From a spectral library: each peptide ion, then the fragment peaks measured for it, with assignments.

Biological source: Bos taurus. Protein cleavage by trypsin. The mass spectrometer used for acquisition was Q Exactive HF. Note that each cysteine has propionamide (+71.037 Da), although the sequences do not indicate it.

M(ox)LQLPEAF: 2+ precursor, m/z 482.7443
590.309 ... 1744
503.281 ... 824
502.268 ... 2890 b(4)
389.185 ... 4353 b(3)
383.233 ... 1074
325.182 ... 790
298.138 ... 876 int. PEA
261.126 ... 1210 b(2)
237.123 ... 2427 y(2)
227.101 ... 1237 int. PE
214.155 ... 876
212.975 ... 1948
166.086 ... 9999 y(1)
157.133 ... 861
136.075 ... 1795
129.102 ... 1610
120.081 ... 7909 Imm-F
102.055 ... 1111 Imm-E
101.071 ... 1338 Imm-Q
86.097 ... 9218 Imm-L/I
84.081 ... 1225
72.081 ... 2673
70.066 ... 3444 Imm-P
67.812 ... 793
Assignment confidence: 0.99